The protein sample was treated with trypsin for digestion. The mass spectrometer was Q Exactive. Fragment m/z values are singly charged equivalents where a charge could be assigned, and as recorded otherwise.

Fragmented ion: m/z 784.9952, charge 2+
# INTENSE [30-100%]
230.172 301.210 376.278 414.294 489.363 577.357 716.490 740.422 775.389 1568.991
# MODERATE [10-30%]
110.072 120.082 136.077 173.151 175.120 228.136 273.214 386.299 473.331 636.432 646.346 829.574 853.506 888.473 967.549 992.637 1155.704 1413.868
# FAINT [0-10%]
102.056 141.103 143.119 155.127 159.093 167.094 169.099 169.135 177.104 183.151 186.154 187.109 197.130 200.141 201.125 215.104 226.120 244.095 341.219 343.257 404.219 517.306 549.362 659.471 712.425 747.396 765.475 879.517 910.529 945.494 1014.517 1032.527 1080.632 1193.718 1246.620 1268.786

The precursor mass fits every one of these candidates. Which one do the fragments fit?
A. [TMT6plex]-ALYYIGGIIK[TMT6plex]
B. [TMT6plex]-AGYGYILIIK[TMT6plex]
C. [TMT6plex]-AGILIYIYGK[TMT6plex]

It is A, [TMT6plex]-ALYYIGGIIK[TMT6plex].

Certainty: near certain, 99%
Annotated peaks:
mz,ion
376.278,y1
489.363,y2
659.471,y4
716.490,y5
829.574,y6
992.637,y7
1155.704,y8
1268.786,y9
301.210,b1
414.294,b2
577.357,b3
740.422,b4
853.506,b5
910.529,b6
967.549,b7
1080.632,b8
1193.718,b9
273.214,a1
386.299,a2
549.362,a3
712.425,a4
1568.991,parent
228.136,int. IGG
341.219,int. IGGI
136.077,Y immonium
230.172,intact tag